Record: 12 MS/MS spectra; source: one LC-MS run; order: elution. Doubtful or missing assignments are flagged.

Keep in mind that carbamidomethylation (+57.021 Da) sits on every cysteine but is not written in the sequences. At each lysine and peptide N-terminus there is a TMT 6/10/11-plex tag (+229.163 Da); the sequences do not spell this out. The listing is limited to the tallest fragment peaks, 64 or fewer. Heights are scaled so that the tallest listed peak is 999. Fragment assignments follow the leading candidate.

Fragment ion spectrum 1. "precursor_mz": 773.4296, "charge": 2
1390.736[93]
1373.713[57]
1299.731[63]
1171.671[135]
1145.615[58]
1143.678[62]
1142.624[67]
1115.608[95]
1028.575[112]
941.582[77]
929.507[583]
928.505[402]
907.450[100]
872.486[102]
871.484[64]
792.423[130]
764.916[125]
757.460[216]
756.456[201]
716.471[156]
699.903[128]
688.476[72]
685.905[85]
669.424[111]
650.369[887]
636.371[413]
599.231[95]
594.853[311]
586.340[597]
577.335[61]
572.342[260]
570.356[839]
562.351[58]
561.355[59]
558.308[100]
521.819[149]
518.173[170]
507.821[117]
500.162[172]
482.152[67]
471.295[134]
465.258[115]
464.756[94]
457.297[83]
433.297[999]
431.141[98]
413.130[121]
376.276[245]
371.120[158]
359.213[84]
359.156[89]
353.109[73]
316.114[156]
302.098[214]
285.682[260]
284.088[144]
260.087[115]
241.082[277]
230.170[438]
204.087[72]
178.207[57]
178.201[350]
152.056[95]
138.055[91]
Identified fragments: 230.170 -> intact tag, 359.156 -> QTE internal, 359.213 -> b(1), 471.295 -> b(4)++, 521.819 -> b(5)++, 577.335 -> b(6)-H2O++, 586.340 -> b(6)++, 650.369 -> b(7)++, 688.476 -> a(2), 699.903 -> b(8)++, 716.471 -> b(2), 764.916 -> p-NH3++, 941.582 -> b(4), 1143.678 -> a(6), 1171.671 -> b(6), 1299.731 -> b(7)
Assignment: EKPQTEQVE - 98%
Molecular formula: C61[13C]8H114N14[15N]2O23
Precursor mass error: -0.3 ppm
Matched intensity: 27%
Taxon: Mus musculus

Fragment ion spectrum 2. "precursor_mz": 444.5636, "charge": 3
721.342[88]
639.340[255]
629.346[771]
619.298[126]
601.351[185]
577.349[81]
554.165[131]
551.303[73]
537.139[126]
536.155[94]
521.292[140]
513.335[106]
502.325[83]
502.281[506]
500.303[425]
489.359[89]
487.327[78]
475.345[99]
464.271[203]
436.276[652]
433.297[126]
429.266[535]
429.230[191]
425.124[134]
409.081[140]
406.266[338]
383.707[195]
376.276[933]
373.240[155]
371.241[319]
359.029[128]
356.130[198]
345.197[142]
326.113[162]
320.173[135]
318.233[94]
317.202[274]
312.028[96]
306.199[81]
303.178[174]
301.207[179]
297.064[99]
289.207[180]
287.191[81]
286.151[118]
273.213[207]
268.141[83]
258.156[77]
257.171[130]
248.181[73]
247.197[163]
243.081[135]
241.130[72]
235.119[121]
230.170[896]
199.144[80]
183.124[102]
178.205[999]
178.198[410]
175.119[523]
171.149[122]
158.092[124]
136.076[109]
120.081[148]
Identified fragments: 158.092 -> y(1)-NH3, 175.119 -> y(1), 230.170 -> intact tag, 273.213 -> a(1), 301.207 -> b(1), 383.707 -> b(5)++, 429.266 -> b(2), 500.303 -> b(3), 502.281 -> y(4)-CH4SO, 601.351 -> a(4), 629.346 -> b(4), 639.340 -> y(5)-CH4SO
Assignment: AQAEHM(ox)LMR - 50%; or AQAEHMLM(ox)R - 45%
Localization is not certain.
Taxon: Mus musculus

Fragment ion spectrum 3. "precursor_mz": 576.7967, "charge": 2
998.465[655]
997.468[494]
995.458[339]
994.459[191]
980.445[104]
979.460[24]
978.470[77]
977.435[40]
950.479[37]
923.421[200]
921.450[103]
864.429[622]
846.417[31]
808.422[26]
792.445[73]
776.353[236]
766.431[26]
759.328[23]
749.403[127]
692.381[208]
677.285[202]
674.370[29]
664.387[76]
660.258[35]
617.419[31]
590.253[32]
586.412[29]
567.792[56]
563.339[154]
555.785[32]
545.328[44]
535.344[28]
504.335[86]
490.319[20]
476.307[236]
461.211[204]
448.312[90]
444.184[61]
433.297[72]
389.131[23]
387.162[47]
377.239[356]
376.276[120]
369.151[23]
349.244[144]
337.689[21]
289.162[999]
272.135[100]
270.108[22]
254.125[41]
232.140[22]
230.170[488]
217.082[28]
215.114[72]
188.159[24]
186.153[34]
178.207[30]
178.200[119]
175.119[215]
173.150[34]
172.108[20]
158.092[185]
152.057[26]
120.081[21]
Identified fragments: 120.081 -> immonium F, 158.092 -> y(1)-NH3, 175.119 -> y(1), 215.114 -> y(2)-NH3, 217.082 -> SE internal, 230.170 -> intact tag, 232.140 -> y(2), 272.135 -> y(3)-NH3, 289.162 -> y(3), 349.244 -> a(1), 377.239 -> b(1), 387.162 -> y(4)-NH3, 389.131 -> SEGD internal, 444.184 -> y(5)-NH3, 448.312 -> a(2), 461.211 -> y(5), 476.307 -> b(2), 535.344 -> a(3), 545.328 -> b(3)-H2O, 563.339 -> b(3), 567.792 -> p-H2O++, 590.253 -> y(6), 660.258 -> y(7)-NH3, 664.387 -> a(4), 674.370 -> b(4)-H2O, 677.285 -> y(7), 692.381 -> b(4), 749.403 -> b(5), 759.328 -> y(8)-NH3, 776.353 -> y(8), 846.417 -> b(6)-H2O, 864.429 -> b(6), 921.450 -> b(7), 950.479 -> a(8), 978.470 -> b(8)
Assignment: FVSEGDGGR - 99%
Molecular formula: C46[13C]4H78N13[15N]O17
Precursor mass error: +1.3 ppm
Matched intensity: 65%
Taxon: Mus musculus

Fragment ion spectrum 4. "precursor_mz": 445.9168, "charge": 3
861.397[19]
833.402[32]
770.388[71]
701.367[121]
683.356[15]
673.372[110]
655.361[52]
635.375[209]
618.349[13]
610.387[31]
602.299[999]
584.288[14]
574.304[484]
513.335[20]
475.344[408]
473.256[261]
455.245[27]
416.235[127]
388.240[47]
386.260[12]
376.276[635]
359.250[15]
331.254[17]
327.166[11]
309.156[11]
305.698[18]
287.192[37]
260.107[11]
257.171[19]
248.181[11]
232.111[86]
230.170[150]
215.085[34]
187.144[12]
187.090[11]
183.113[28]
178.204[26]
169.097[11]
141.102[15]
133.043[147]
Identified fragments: 133.043 -> immonium C(cam), 230.170 -> intact tag, 232.111 -> VC-CO internal, 260.107 -> VC internal, 287.192 -> b(1), 359.250 -> y(1)-NH3, 376.276 -> y(1), 388.240 -> a(2), 416.235 -> b(2), 455.245 -> b(3)-H2O, 473.256 -> b(3), 475.344 -> y(2), 574.304 -> a(4), 584.288 -> b(4)-H2O, 602.299 -> b(4), 618.349 -> y(3)-NH3, 635.375 -> y(3), 673.372 -> a(5), 683.356 -> b(5)-H2O, 701.367 -> b(5), 833.402 -> a(6), 861.397 -> b(6)
Assignment: GEGEVCVK - 99%
Molecular formula: C51[13C]8H100N12[15N]2O18S
Precursor mass error: +1.2 ppm
Matched intensity: 91%
Taxon: Mus musculus

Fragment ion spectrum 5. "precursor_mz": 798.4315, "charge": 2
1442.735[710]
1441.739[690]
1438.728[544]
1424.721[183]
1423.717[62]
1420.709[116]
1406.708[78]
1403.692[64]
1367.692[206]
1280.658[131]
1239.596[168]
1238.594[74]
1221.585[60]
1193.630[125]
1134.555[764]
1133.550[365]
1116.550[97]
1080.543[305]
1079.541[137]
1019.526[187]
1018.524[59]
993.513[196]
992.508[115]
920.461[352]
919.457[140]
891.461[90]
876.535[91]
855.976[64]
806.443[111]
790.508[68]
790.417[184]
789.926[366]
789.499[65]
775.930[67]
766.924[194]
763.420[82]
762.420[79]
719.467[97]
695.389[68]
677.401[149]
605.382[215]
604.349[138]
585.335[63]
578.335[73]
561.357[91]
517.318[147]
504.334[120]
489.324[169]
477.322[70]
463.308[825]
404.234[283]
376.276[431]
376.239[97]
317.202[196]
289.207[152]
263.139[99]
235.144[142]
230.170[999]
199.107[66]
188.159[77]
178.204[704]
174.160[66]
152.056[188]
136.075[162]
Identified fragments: 230.170 -> intact tag, 289.207 -> a(1), 317.202 -> b(1), 376.239 -> a(2), 376.276 -> y(1), 404.234 -> b(2), 463.308 -> y(2), 489.324 -> a(3), 517.318 -> b(3), 578.335 -> y(3), 604.349 -> b(4), 677.401 -> y(4), 762.420 -> a(6), 790.417 -> b(6), 806.443 -> y(5), 891.461 -> a(7), 919.457 -> b(7), 992.508 -> y(7), 1018.524 -> b(8), 1079.541 -> y(8), 1133.550 -> b(9)
Assignment: SSLSGEEVDSK - 99%
Molecular formula: C61[13C]8H116N14[15N]2O26
Precursor mass error: +1.8 ppm
Matched intensity: 37%
Taxon: Mus musculus

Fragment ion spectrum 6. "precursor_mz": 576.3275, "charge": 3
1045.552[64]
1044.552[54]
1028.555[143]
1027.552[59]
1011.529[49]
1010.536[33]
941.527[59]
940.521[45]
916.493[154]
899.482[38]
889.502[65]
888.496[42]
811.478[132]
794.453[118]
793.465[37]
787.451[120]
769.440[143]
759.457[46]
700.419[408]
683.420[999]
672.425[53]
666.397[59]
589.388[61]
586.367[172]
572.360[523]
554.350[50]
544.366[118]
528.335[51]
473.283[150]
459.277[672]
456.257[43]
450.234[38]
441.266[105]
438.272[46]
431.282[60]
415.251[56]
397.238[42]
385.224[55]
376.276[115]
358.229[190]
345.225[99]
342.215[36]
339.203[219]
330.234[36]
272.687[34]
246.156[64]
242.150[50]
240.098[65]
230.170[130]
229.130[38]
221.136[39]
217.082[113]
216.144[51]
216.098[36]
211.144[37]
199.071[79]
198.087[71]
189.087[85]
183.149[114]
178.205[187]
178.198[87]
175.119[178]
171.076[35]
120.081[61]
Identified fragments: 175.119 -> y(1), 183.149 -> PL-CO internal, 189.087 -> SE-CO internal, 198.087 -> QS-H2O internal, 199.071 -> SE-H2O internal, 211.144 -> PL internal, 216.098 -> QS internal, 217.082 -> SE internal, 229.130 -> y(2)-NH3, 230.170 -> intact tag, 242.150 -> LQ internal, 246.156 -> y(2), 330.234 -> a(1), 339.203 -> QPL internal, 342.215 -> y(6)++, 345.225 -> y(3), 358.229 -> b(1), 431.282 -> a(2), 438.272 -> PLQV internal, 441.266 -> b(2)-H2O, 456.257 -> y(4)-NH3, 459.277 -> b(2), 473.283 -> y(4), 544.366 -> a(3), 554.350 -> b(3)-H2O, 572.360 -> b(3), 586.367 -> y(5), 666.397 -> y(6)-NH3, 672.425 -> a(4), 683.420 -> y(6), 700.419 -> b(4), 759.457 -> a(5), 769.440 -> b(5)-H2O, 787.451 -> b(5), 794.453 -> y(7)-NH3, 811.478 -> y(7), 888.496 -> a(6), 916.493 -> b(6), 940.521 -> y(8), 1010.536 -> y(9)-NH3, 1027.552 -> y(9), 1044.552 -> b(7), 1045.552 -> b(7) iso1
Assignment: QTLQSEQPLQVAR - 99%
Molecular formula: C71[13C]4H128N21[15N]O24
Precursor mass error: +1.8 ppm
Matched intensity: 82%
Taxon: Mus musculus

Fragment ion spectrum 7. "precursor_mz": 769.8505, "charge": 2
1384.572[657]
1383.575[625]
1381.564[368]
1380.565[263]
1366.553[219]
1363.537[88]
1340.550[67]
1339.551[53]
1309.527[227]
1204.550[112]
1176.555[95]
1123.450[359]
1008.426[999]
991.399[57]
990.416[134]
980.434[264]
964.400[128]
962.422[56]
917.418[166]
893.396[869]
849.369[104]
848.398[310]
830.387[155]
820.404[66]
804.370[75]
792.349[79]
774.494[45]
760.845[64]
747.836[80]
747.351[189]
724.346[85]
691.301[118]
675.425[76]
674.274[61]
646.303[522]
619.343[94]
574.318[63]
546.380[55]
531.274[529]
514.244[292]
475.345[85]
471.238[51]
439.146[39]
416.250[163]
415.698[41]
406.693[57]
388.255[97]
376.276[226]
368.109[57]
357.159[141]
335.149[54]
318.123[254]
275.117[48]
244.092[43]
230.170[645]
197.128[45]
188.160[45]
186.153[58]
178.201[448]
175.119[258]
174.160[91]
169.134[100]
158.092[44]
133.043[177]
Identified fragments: 133.043 -> immonium C(cam), 158.092 -> y(1)-NH3, 169.134 -> PV-CO internal, 175.119 -> y(1), 197.128 -> PV internal, 230.170 -> intact tag, 318.123 -> y(2)-NH3, 335.149 -> y(2), 357.159 -> CPV internal, 388.255 -> a(1), 416.250 -> b(1), 514.244 -> y(4)-NH3, 531.274 -> b(2), 646.303 -> b(3), 674.274 -> y(5)-NH3, 691.301 -> y(5), 747.351 -> b(4), 760.845 -> p-H2O++, 792.349 -> y(6), 820.404 -> a(5), 830.387 -> b(5)-H2O, 848.398 -> b(5), 893.396 -> y(7), 980.434 -> a(6), 990.416 -> b(6)-H2O, 991.399 -> y(8)-NH3, 1008.426 -> b(6), 1123.450 -> y(9), 1176.555 -> a(8), 1204.550 -> b(8)
Assignment: WDDTTCPVCR - 99%
Molecular formula: C61[13C]4H100N17[15N]O21S2
Precursor mass error: +0.5 ppm
Matched intensity: 60%
Taxon: Mus musculus

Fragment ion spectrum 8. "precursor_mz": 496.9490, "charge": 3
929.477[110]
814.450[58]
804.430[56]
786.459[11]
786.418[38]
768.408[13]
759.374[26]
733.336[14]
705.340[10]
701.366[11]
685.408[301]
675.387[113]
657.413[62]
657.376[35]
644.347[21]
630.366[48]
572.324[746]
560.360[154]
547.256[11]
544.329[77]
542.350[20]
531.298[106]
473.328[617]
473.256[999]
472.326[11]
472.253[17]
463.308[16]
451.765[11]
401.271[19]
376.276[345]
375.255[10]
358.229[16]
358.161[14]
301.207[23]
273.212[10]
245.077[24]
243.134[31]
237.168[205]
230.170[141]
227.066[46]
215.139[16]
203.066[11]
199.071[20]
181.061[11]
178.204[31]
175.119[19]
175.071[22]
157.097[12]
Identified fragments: 175.071 -> DS-CO internal, 203.066 -> DS internal, 215.139 -> LE-CO internal, 227.066 -> ED-H2O internal, 230.170 -> intact tag, 237.168 -> y(2)++, 243.134 -> LE internal, 245.077 -> ED internal, 273.212 -> a(1), 301.207 -> b(1), 358.161 -> LED internal, 358.229 -> b(2), 376.276 -> y(1), 473.256 -> b(3), 473.328 -> y(2), 542.350 -> y(3)-H2O, 544.329 -> a(4), 560.360 -> y(3), 572.324 -> b(4), 657.376 -> y(4)-H2O, 657.413 -> a(5), 675.387 -> y(4), 685.408 -> b(5), 786.418 -> y(5)-H2O, 786.459 -> a(6), 804.430 -> y(5), 814.450 -> b(6), 929.477 -> b(7)
Assignment: AGDVLEDSPK - 99%
Molecular formula: C59[13C]8H111N13[15N]2O22
Precursor mass error: +1.0 ppm
Matched intensity: 91%
Taxon: Mus musculus
Likely also present: VSDVVDGNIQGR (3+), giving 175.119 -> y(1), 531.298 -> b(3), 630.366 -> b(4), 644.347 -> y(6), 759.374 -> y(7)

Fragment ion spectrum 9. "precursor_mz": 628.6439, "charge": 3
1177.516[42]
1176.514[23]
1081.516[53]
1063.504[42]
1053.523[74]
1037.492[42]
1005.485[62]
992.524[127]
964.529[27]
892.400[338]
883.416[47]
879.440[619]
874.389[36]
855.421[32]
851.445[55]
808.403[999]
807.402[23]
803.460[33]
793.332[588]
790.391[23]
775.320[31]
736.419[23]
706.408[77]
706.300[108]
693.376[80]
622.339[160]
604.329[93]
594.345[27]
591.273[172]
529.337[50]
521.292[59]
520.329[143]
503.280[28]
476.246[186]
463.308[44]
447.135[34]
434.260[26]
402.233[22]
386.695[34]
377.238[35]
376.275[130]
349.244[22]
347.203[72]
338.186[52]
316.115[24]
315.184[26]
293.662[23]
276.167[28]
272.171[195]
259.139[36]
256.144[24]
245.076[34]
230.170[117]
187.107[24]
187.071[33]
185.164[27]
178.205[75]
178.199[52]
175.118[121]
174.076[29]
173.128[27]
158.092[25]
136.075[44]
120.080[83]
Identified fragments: 120.080 -> immonium F, 158.092 -> y(1)-NH3, 175.118 -> y(1), 187.071 -> AD internal, 187.107 -> VS internal, 230.170 -> intact tag, 245.076 -> DE internal, 259.139 -> y(2)-NH3, 276.167 -> y(2), 316.115 -> DEA internal, 347.203 -> y(3), 349.244 -> a(1), 377.238 -> b(1), 434.260 -> b(2), 447.135 -> SDDE internal, 476.246 -> y(4), 503.280 -> b(3)-H2O, 521.292 -> b(3), 591.273 -> y(5), 594.345 -> a(4), 604.329 -> b(4)-H2O, 622.339 -> b(4), 693.376 -> b(5), 706.300 -> y(6), 775.320 -> y(7)-H2O, 790.391 -> b(6)-H2O, 793.332 -> y(7), 808.403 -> b(6), 851.445 -> a(7), 874.389 -> y(8)-H2O, 879.440 -> b(7), 892.400 -> y(8), 964.529 -> a(8), 992.524 -> b(8), 1005.485 -> y(9)
Assignment: FGSTADALVSDDEATR - 99%
Molecular formula: C76[13C]4H127N20[15N]O31
Precursor mass error: -0.7 ppm
Matched intensity: 75%
Taxon: Mus musculus

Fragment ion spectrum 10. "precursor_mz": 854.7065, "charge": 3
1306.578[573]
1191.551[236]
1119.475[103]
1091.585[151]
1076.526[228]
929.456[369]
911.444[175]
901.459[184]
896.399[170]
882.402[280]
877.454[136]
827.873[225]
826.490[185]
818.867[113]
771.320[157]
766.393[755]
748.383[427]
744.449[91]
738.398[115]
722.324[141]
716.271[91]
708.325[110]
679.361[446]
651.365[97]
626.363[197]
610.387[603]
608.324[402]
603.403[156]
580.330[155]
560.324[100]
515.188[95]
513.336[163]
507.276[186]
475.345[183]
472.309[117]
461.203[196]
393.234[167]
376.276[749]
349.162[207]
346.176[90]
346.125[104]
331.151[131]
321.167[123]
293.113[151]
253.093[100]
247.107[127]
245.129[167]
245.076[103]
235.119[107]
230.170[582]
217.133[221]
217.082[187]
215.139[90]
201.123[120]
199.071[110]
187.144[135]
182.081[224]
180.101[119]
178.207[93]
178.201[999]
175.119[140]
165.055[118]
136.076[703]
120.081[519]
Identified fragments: 120.081 -> immonium F, 136.076 -> immonium Y, 182.081 -> y(1), 199.071 -> TD-H2O internal, 217.082 -> TD internal, 217.133 -> PF-CO internal, 230.170 -> intact tag, 235.119 -> HP internal, 245.076 -> DE internal, 245.129 -> PF internal, 253.093 -> DH internal, 293.113 -> y(2)-H2O, 346.125 -> TDE internal, 346.176 -> PFT internal, 349.162 -> HPN internal, 393.234 -> b(1), 461.203 -> PFTD internal, 507.276 -> b(2), 515.188 -> FDDH internal, 580.330 -> a(3), 608.324 -> b(3), 651.365 -> a(4), 679.361 -> b(4), 722.324 -> b(10)++, 738.398 -> a(5), 748.383 -> b(5)-H2O, 766.393 -> b(5), 771.320 -> y(6), 818.867 -> b(12)-H2O++, 827.873 -> b(12)++, 896.399 -> b(13)++, 901.459 -> a(6), 911.444 -> b(6)-H2O, 929.456 -> b(6), 1076.526 -> b(7), 1119.475 -> y(9), 1191.551 -> b(8), 1306.578 -> b(9)
Assignment: YNTASYFDDHPNHPFTDEY - 99%
Molecular formula: C114[13C]4H153N26[15N]O38
Precursor mass error: +0.1 ppm
Matched intensity: 63%
Taxon: Mus musculus

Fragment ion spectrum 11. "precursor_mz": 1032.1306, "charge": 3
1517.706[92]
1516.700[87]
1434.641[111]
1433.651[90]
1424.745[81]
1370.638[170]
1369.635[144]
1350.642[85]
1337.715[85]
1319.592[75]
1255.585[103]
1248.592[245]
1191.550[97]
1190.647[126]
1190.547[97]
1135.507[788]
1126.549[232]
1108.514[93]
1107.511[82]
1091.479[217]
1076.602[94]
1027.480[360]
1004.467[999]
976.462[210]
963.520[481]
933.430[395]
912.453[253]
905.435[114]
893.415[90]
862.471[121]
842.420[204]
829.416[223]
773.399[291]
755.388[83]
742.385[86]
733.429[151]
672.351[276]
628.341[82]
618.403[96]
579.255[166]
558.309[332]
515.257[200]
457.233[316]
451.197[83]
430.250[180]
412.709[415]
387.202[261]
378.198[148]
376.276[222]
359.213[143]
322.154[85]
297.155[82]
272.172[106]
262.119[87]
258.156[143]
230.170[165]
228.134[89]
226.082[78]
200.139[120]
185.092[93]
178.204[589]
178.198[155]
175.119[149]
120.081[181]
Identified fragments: 120.081 -> immonium F, 175.119 -> y(1), 230.170 -> intact tag, 258.156 -> y(2)-CH4SO, 322.154 -> y(2), 359.213 -> b(1), 387.202 -> y(3)-CH4SO, 430.250 -> b(2), 451.197 -> y(3), 515.257 -> y(4)-CH4SO, 558.309 -> b(3), 579.255 -> y(4), 628.341 -> y(5)-CH4SO, 672.351 -> b(4), 742.385 -> y(6)-CH4SO, 755.388 -> b(5)-H2O, 773.399 -> b(5), 829.416 -> y(7)-CH4SO, 893.415 -> y(7), 905.435 -> a(6), 933.430 -> b(6), 1004.467 -> b(7), 1091.479 -> y(9)-CH4SO, 1107.511 -> a(8), 1108.514 -> a(8) iso1, 1135.507 -> b(8), 1190.547 -> y(10)-CH4SO, 1191.550 -> y(10)-CH4SO iso1, 1248.592 -> b(9), 1319.592 -> y(11)-CH4SO, 1433.651 -> b(11)-NH3
Assignment: EAQNTCAMLTTFNEVDM(ox)SNIQEM(ox)R - 99%
Molecular formula: C122[13C]4H205N34[15N]O47S4
Precursor mass error: -0.5 ppm
Matched intensity: 53%
Taxon: Mus musculus

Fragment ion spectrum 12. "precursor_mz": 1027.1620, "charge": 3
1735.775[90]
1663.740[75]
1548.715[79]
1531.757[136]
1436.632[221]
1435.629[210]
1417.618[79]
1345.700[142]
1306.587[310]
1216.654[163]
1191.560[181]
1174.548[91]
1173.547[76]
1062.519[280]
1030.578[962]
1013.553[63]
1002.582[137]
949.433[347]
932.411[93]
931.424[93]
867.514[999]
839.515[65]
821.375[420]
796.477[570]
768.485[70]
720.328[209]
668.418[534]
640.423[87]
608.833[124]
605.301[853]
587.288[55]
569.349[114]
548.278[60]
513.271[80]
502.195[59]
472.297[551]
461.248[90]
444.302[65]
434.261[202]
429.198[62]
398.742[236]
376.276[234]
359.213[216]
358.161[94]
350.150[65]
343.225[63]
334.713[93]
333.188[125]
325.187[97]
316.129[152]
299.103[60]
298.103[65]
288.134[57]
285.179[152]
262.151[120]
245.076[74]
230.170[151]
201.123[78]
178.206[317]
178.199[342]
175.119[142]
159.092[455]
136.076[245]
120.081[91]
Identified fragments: 136.076 -> immonium Y, 159.092 -> immonium W, 175.119 -> y(1), 230.170 -> intact tag, 245.076 -> ED internal, 262.151 -> y(2), 288.134 -> WE-CO internal, 316.129 -> WE internal, 325.187 -> PVQ internal, 333.188 -> y(3), 350.150 -> YW internal, 358.161 -> DLE internal, 359.213 -> b(1), 429.198 -> EADL internal, 444.302 -> a(2), 461.248 -> y(4), 472.297 -> b(2), 502.195 -> WEAD internal, 548.278 -> y(5), 569.349 -> b(3), 587.288 -> y(6)-H2O, 605.301 -> y(6), 640.423 -> a(4), 668.418 -> b(4), 720.328 -> y(7), 768.485 -> a(5), 796.477 -> b(5), 821.375 -> y(8), 839.515 -> a(6), 867.514 -> b(6), 931.424 -> y(9)-H2O, 932.411 -> y(17)++, 949.433 -> y(9), 1002.582 -> a(7), 1013.553 -> b(7)-NH3, 1030.578 -> b(7), 1062.519 -> y(10), 1173.547 -> y(11)-H2O, 1174.548 -> y(11)-H2O iso1, 1191.560 -> y(11), 1216.654 -> b(8), 1306.587 -> y(12), 1345.700 -> b(9), 1417.618 -> y(13)-H2O, 1435.629 -> y(13), 1436.632 -> y(13) iso1, 1531.757 -> b(11), 1548.715 -> y(14), 1663.740 -> y(15)
Assignment: ELPVQAYWEADLEDELQTDGSQASR - 99%
Molecular formula: C130[13C]4H204N33[15N]O49
Precursor mass error: +0.7 ppm
Matched intensity: 83%
Taxon: Mus musculus

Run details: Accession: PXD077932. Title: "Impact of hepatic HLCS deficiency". Source species: Mus musculus. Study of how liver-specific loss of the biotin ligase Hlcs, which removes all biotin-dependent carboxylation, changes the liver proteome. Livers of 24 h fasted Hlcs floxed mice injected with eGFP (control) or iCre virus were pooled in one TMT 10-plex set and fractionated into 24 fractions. Sample conditions: run type: fraction series; material: liver; genotype: Hlcs floxed; time: 24 h fasted; tmt mix: eGFP-injected control and iCre-injected Hlcs liver knockout; fraction: 19. Digestion was done with trypsin. Run on Orbitrap Fusion Lumos, fragmented with HCD.